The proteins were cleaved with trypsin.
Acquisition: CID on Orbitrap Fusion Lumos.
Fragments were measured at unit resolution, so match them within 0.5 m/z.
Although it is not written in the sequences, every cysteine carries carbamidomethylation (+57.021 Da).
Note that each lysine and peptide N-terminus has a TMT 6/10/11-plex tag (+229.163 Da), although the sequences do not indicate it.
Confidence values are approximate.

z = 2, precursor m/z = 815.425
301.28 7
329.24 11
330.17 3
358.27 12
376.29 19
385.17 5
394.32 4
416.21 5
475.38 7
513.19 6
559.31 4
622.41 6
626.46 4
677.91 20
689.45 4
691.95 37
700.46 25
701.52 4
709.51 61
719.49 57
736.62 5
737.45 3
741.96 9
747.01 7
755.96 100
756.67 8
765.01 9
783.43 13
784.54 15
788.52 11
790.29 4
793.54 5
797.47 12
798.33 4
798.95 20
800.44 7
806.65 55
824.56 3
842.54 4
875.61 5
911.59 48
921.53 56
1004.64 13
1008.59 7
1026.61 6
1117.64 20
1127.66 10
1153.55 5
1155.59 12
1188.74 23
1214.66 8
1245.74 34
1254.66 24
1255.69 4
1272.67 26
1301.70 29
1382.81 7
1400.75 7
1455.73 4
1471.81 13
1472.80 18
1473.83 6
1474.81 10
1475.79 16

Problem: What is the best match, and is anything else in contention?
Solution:
* QPYAVSELAGHQT | 0.99

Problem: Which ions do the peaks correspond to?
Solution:
358.27 b1+
385.17 y3+
513.19 y5+
626.46 y6+
689.45 b4+
691.95 b11++
755.96 b12++
788.52 b5+
806.65 precursor-H2O++
824.56 y8-H2O+
842.54 y8+
875.61 b6+
1004.64 b7+
1117.64 b8+
1188.74 b9+
1245.74 b10+
1254.66 y12-H2O+
1272.67 y12+
1382.81 b11+

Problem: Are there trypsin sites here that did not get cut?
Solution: It has none.

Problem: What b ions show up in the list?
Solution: b1, b4, b5, b6, b7, b8, b9, b10, b11 and b12.

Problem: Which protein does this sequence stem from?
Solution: Large ribosomal subunit protein uL4 (RPL4, P36578), residues 50 to 62.